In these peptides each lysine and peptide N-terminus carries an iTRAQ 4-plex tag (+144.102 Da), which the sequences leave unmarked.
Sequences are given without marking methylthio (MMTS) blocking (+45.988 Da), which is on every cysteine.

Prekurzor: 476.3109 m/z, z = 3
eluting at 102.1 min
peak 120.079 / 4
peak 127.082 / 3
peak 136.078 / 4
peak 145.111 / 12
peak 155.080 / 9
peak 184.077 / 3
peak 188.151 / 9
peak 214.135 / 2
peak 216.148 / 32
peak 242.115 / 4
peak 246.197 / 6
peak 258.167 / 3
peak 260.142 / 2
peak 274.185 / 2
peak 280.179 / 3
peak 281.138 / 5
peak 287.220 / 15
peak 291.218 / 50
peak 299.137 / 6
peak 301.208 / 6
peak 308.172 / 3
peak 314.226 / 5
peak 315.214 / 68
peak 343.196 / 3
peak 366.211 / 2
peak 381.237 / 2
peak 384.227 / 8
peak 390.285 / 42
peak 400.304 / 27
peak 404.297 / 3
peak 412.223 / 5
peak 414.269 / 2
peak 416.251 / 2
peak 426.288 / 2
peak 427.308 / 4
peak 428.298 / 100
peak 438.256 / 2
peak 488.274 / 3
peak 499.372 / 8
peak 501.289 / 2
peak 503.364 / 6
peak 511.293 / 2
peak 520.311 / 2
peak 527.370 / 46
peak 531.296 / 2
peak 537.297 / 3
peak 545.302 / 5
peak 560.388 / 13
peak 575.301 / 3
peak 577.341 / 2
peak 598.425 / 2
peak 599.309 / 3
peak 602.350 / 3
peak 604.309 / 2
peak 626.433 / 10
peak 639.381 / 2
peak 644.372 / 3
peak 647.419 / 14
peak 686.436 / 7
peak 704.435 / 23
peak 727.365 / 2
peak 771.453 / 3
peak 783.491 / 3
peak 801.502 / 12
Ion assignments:
145.111 tag ion
155.080 int(PG)
188.151 a1
216.148 b1
242.115 int(PGS)
274.185 y1-NH3
287.220 a2
291.218 y1
315.214 b2
390.285 y2
400.304 a3
428.298 b3
499.372 a4
503.364 y3
527.370 b4
560.388 y4
626.433 b5
647.419 y5
686.436 y6-H2O
704.435 y6
783.491 y7-H2O
801.502 y7
Best candidate: AVLVVPGSGLVK
Estimated confidence: firm
Formula: C61[13C]6H119N15[15N]2O16; Monoisotopic mass: 1425.9163 Da; Precursor error: -3.8 ppm; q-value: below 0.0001; Protein: 3-isopropylmalate dehydratase large subunit (leuC, B5ENJ1); Protein positions: 374-385; Organism: Acidithiobacillus ferrooxidans; Observed mass: 1425.911 Da

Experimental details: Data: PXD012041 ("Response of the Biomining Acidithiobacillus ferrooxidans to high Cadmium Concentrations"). The sample comes from Acidithiobacillus ferrooxidans ATCC 53993. The study asks how the biomining acidophile Acidithiobacillus ferrooxidans ATCC 53993 copes with high cadmium concentrations. Cells grown without cadmium, cells adapted to 100 mM CdSO4 and cells given a 60 min shock in 75 mM CdSO4 were compared by iTRAQ 4-plex quantitative proteomics. The three labelled samples were pooled into one mix, which was injected three times as technical replicates. Digestion enzyme: trypsin. Measurements were performed with TripleTOF 5600 as the instrument.